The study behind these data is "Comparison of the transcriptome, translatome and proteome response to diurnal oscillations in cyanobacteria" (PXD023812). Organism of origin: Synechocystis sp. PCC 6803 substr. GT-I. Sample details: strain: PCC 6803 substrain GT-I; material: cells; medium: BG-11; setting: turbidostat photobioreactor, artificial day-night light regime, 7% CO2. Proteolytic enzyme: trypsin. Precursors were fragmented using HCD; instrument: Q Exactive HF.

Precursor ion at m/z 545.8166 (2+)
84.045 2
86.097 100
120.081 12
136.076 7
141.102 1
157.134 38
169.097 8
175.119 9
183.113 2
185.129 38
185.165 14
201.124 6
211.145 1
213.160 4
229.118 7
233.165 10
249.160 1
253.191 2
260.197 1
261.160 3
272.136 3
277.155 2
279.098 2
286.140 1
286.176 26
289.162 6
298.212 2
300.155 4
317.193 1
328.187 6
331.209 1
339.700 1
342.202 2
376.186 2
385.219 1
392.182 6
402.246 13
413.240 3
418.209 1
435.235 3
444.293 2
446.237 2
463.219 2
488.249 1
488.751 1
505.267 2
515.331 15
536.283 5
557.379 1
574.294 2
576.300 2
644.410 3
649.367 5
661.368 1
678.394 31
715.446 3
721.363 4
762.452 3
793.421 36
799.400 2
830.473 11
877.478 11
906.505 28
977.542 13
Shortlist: {"LALDYLINR": 0.99}
Molecular formula: C50H83N13O14; Error: +0.4 ppm; Share of listed intensity explained: 70%; Backbone bonds with an ion: 8 of 8; Observed mass: 1089.619 Da; Stretches of unproven order: none
Fragment ions:
84.045 2 ?
86.097 100 imm L/I
120.081 12 ?
136.076 7 imm Y
141.102 1 ?
157.134 38 a2+
169.097 8 ?
175.119 9 y1+
183.113 2 ?
185.129 38 b2+
185.165 14 ?
201.124 6 internal LD-CO
211.145 1 ?
213.160 4 ?
229.118 7 internal LD
233.165 10 ?
249.160 1 internal YL-CO
253.191 2 ?
260.197 1 ?
261.160 3 ?
272.136 3 y2-NH3+
277.155 2 internal YL
279.098 2 internal DY
286.140 1 ?
286.176 26 ?
289.162 6 y2+
298.212 2 b3+
300.155 4 internal ALD
317.193 1 ?
328.187 6 ?
331.209 1 ?
339.700 1 y5++
342.202 2 ?
376.186 2 ?
385.219 1 y3-NH3+
392.182 6 internal LDY
402.246 13 y3+
413.240 3 b4+
418.209 1 ?
435.235 3 ?
444.293 2 ?
446.237 2 ?
463.219 2 internal ALDY
488.249 1 ?
488.751 1 ?
505.267 2 internal LDYL
515.331 15 y4+
536.283 5 ?
557.379 1 ?
574.294 2 ?
576.300 2 b5+
644.410 3 ?
649.367 5 ?
661.368 1 y5-NH3+
678.394 31 y5+
715.446 3 ?
721.363 4 ?
762.452 3 ?
793.421 36 y6+
799.400 2 ?
830.473 11 ?
877.478 11 ?
906.505 28 y7+
977.542 13 y8+